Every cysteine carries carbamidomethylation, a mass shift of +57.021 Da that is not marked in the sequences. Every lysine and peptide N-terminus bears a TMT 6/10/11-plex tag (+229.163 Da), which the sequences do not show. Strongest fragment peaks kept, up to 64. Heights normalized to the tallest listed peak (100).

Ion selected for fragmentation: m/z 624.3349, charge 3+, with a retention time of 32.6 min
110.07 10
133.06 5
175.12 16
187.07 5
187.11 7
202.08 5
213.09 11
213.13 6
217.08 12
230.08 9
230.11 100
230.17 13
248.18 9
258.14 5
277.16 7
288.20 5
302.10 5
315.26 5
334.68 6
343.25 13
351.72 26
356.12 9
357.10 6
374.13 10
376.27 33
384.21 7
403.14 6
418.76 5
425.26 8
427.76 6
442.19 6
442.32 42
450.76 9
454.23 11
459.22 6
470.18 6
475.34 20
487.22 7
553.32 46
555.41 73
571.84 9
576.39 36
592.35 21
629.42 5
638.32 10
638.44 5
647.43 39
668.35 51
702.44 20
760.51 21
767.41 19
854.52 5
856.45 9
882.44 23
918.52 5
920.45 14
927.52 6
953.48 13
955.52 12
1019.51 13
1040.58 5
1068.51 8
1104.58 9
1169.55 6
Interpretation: IVIM[Oxidation]TDADVDGAHIR
Certainty: very strong, 99%
Modified residues: oxidation on M4; Calculated monoisotopic mass: 1869.9821 Da; Error: +0.4 ppm; Share of listed intensity explained: 47%; Cleavages seen: 13 of 14; Protein: DNA gyrase subunit B (gyrB, A0A6P1ZNB8); Residues: 493-507; Measured neutral mass: 1869.983 Da
Marked peaks:
ion	m/z
b3+	555.41
y6+	668.35
y5+	553.32
b2+	442.32
y8+	882.44
b4+	702.44
y7+	767.41
y1+	175.12
whole tag	230.17
b1+	343.25
y9+	953.48
int TD	217.08
H immonium	110.07
b8+	1104.58
y3+	425.26
y10+	1068.51
y5++	277.16
y7++	384.21
y11+	1169.55
int TDAD	403.14
y6++	334.68
y3++	213.13
b8-CH4SO+	1040.58
b4-CH4SO+	638.44
y2+	288.20
b6-CH4SO+	854.52
a1+	315.26
int DA	187.07
b6+	918.52
int DAD	302.10

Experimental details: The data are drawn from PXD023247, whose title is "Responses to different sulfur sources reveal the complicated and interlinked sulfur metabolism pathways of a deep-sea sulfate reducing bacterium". The sample originates from Oceanidesulfovibrio marinus. Conditions of this sample: run type: fraction series; strain: CS1; material: cells. The protease here was trypsin. Fragmentation was carried out by HCD, with Q Exactive Plus as the instrument.